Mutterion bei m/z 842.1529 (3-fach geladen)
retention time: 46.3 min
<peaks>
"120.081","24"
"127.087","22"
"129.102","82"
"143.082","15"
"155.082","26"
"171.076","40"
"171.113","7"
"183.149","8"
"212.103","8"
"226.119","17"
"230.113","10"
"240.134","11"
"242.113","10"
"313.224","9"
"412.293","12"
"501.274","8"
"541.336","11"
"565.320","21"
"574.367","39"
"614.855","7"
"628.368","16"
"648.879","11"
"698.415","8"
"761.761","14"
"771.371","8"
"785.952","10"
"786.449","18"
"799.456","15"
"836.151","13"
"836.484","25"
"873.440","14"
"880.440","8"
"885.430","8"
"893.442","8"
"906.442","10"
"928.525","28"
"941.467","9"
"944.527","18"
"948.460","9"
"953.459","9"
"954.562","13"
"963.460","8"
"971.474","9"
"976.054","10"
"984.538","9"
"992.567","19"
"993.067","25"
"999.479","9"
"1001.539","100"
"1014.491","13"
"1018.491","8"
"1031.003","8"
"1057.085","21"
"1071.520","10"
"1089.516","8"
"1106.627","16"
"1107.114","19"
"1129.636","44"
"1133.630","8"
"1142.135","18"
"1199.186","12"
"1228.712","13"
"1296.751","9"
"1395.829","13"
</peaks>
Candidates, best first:
#1 KLAVEKGIDLTQVKGTGPDGRITK	near certain
Modifications: none | Theoretical neutral mass: 2523.4384 Da | Precursor mass error: -0.6 ppm | Matched intensity: 69% | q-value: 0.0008 | Protein's organism: Homo sapiens | Order not shown by the fragments: G7-D9, L10-Q12, T16-G17, P18-D19, G20-K24
Fragment ions:
ion	m/z
y5	574.367
y7	786.449
y9	944.527
y10	1001.539
y10++	501.274
y11	1129.636
y11++	565.320
y12	1228.712
y12++	614.855
y15++	785.952
y18++	928.525
y19++	992.567
y20++	1057.085
y21++	1106.627
y22++	1142.135
y22+++	761.761
y23+++	799.456
b3	313.224
b4	412.293
b5	541.336
b9	954.562
b12	1296.751
b12++	648.879
b13	1395.829
b13++	698.415
b19++	976.054
y1-H2O	129.102
y22-NH3++	1133.630
p-H2O+++	836.151
p-NH3+++	836.484
int(GP-CO)	127.087
int(GP)	155.082
int(AV)	171.113
int(TQ-H2O)	212.103
int(TQ)	230.113
y19++ M+1	993.067

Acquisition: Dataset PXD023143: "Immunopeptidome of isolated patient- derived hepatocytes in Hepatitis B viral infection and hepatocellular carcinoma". Species: Homo sapiens. Recorded for this sample: extract: HLA-I bound peptides (immunoprecipitation). Digestion enzyme: none used. The measurements used Orbitrap Fusion Lumos as the mass spectrometer and HCD for fragmentation.